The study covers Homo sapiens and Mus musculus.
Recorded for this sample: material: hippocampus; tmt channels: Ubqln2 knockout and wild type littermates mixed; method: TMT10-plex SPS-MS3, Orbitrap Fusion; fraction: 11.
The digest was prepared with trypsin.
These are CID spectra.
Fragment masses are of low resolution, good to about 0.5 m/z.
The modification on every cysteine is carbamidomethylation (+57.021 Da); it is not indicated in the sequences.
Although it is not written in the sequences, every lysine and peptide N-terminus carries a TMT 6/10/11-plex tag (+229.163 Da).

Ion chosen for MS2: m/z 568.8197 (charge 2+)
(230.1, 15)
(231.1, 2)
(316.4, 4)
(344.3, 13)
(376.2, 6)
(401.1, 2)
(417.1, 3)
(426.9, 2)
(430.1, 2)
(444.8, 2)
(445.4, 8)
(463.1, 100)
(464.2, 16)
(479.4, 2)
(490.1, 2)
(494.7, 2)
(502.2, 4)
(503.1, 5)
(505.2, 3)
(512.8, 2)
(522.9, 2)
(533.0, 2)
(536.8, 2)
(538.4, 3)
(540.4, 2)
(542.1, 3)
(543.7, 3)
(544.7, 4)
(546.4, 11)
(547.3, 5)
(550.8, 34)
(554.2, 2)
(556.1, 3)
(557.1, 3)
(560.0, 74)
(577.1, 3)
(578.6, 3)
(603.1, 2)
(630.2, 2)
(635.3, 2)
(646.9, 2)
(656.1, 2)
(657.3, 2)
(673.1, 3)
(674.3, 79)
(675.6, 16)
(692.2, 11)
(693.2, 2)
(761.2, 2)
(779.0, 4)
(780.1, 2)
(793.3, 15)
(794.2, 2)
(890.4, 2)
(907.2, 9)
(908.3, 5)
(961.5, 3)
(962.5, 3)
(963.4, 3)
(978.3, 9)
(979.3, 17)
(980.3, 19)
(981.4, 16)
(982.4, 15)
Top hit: NTGGDSK
Confidence in the match: 98%
Could also be: nothing close
PTMs: only the fixed ones | Monoisotopic mass: 1135.6239 Da | Precursor mass error: +0.8 ppm | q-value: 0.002
Matched peaks: {"y_1": 376.2, "y_2": 463.1, "y_4": 635.3, "y_5": 692.2, "y_6": 793.3, "b_3": 502.2, "b_5": 674.3, "b_6": 761.2, "b_4-NH3": 542.1, "a_2": 417.1, "prec-H2O²⁺": 560.0, "y_2+i": 464.2, "y_5+i": 693.2, "y_6+i": 794.2}